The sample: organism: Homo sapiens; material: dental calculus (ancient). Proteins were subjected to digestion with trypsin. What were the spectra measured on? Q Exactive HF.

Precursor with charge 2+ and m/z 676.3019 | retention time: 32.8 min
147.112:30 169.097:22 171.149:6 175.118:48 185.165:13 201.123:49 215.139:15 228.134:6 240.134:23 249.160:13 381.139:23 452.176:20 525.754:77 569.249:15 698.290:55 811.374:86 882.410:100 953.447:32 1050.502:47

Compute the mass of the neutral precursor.
By the relation M = (m/z − 1.00728) × 2, M is 1350.589 Da.

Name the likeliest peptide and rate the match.
EGDPAALEC[Carbamidomethyl]YAR
Assignment confidence: confident
Competing matches: none in contention

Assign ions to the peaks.
- 175.118: y1
- 569.249: y4
- 698.290: y5
- 811.374: y6
- 882.410: y7
- 953.447: y8
- 1050.502: y9
- 525.754: y9(2+)
- 381.139: b4-H2O
- 452.176: b5-H2O
- 169.097: int(PA)
- 240.134: int(PAA)

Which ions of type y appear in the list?
y1, y4, y5, y6, y7, y8 and y9.

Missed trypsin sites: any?
The peptide contains none.